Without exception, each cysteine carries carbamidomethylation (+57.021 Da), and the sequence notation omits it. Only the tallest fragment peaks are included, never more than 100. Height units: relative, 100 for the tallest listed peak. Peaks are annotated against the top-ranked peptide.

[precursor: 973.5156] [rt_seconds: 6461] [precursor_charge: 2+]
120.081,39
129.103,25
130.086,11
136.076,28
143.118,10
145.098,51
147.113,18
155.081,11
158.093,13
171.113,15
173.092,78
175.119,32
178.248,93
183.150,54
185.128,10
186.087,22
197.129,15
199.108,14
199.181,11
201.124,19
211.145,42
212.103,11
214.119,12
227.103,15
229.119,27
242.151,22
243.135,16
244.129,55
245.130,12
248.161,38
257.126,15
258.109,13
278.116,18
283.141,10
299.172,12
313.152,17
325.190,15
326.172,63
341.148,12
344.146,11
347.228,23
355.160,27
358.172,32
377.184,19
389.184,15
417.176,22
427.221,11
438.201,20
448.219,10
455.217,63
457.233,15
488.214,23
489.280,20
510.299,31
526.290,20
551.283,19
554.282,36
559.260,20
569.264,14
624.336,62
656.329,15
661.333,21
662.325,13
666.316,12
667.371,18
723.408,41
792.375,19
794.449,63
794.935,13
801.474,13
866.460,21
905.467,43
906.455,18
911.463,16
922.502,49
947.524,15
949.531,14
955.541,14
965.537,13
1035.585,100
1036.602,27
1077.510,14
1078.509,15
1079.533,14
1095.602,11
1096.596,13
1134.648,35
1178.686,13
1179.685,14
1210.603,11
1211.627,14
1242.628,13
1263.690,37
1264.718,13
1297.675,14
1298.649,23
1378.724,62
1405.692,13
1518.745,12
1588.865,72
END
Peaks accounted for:
- y1, 147.113
- y2, 248.161
- y3, 347.228
- y4, 510.299
- y5, 624.336
- y6, 723.408
- y7, 794.449
- y8, 922.502
- y9, 1035.585
- y10, 1134.648
- y11, 1263.690
- y12, 1378.724
- y14, 1588.865
- y14²⁺, 794.935
- b2, 173.092
- b3, 244.129
- b4, 358.172
- y1-H2O, 129.103
- y1-NH3, 130.086
- y8-NH3, 905.467
- b2-H2O, 155.081
- b4-NH3, 341.148
- b5-NH3, 438.201
- b6-NH3, 551.283
- b7-NH3, 666.316
- a2, 145.098
- AV-CO internal, 143.118
- AN-CO internal, 158.093
- AV internal, 171.113
- PL-CO internal, 183.150
- AN internal, 186.087
- VT internal, 201.124
- PL internal, 211.145
- NP internal, 212.103
- VN internal, 214.119
- LD internal, 229.119
- LQ internal, 242.151
- AAN internal, 257.126
- NY internal, 278.116
- ANP internal, 283.141
- QAV internal, 299.172
- NPL internal, 325.190
- PLD internal, 326.172
- DEV internal, 344.146
- VNY internal, 377.184
- AVNY internal, 448.219
- PLDE internal, 455.217
- LDEV internal, 457.233
- PLDEV internal, 554.282
- PLDEVL internal, 667.371
- imm(Y), 136.076
Interpretation: TAANPLDEVLQAVNYVTK, very high
Formula: C86H140N22O29; Intensity explained: 64%; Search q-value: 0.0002; Precursor neutral mass: 1945.017 Da; Peptide ends: one end was not made by the enzyme

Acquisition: The sample analysed here came from Moorella thermoacetica ATCC 39073. Protease used: trypsin. The instrument was Orbitrap Fusion Lumos, and the fragmentation method was HCD.